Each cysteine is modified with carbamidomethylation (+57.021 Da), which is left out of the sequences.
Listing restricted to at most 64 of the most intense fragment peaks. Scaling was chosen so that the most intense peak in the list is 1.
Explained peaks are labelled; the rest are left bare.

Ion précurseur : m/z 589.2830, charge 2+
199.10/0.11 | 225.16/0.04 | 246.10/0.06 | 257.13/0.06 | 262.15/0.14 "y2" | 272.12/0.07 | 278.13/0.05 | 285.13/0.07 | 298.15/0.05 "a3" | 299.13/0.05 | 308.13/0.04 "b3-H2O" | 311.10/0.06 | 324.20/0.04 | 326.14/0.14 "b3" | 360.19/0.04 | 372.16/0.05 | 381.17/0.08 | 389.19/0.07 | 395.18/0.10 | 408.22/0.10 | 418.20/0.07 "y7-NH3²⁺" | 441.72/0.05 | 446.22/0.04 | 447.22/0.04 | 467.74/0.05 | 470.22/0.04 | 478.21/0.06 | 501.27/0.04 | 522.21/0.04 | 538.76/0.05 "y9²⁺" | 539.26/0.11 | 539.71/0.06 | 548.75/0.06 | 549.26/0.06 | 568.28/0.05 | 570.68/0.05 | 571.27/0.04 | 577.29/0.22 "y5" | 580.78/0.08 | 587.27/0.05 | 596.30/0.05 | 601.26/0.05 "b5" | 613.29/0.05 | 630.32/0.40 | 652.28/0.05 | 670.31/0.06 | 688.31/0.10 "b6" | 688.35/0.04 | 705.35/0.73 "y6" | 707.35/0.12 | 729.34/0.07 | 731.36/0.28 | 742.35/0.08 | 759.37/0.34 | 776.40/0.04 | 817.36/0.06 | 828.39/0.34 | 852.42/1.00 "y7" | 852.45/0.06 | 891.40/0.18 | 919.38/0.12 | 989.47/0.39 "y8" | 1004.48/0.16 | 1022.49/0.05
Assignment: TSHFQSLDSR, probability 0.99
Mods: none
Chemical formula: C49H76N16O18
Precursor error: -0.8 ppm
Share of listed intensity explained: 39%
Cleavages seen: 7 of 9
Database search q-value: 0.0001
Measured neutral mass: 1176.551 Da
Residues whose order the peaks leave open: L7-D8, S9-R10

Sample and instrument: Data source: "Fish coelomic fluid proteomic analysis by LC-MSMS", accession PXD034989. Proteolysis was carried out with trypsin. MS/MS acquired on timsTOF Pro.